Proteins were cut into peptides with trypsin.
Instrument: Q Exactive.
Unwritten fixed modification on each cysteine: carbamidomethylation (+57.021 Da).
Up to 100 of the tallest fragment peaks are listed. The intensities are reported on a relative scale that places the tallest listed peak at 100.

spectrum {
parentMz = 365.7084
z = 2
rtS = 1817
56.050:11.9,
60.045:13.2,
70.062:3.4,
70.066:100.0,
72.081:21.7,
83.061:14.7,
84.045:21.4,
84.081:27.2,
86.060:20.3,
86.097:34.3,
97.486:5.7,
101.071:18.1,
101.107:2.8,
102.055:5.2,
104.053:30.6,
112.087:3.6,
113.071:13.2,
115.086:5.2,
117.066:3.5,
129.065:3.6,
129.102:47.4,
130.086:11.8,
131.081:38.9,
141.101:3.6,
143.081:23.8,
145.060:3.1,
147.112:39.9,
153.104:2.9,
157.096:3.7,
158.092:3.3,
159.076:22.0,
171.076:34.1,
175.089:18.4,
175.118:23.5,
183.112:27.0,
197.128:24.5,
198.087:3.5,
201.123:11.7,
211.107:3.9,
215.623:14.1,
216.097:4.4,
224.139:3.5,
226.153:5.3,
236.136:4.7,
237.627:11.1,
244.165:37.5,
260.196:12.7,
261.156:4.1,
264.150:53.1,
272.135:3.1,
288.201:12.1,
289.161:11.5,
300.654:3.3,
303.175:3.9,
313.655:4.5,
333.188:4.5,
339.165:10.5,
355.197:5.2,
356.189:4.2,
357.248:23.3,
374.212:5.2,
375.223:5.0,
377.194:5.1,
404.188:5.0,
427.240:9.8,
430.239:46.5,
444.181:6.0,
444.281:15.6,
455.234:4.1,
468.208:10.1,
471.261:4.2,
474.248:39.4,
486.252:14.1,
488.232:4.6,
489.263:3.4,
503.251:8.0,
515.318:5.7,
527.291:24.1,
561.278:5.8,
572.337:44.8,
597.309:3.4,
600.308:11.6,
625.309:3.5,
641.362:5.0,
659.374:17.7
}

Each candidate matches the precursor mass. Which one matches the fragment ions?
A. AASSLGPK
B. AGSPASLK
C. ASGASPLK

C; ASGASPLK.

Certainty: 0.99
Ions assigned: immonium S at 60.05 | immonium P at 70.07 | immonium K-NH3 at 84.08 | immonium L/I at 86.10 | immonium K at 101.11 | y1-H2O at 129.10 | y1-NH3 at 130.09 | a2 at 131.08 | y1 at 147.11 | b2 at 159.08 | b3-H2O at 198.09 | b3 at 216.10 | y2 at 260.20 | y3 at 357.25 | y4 at 444.28 | y5 at 515.32 | y6 at 572.34 | y7-H2O at 641.36 | y7 at 659.37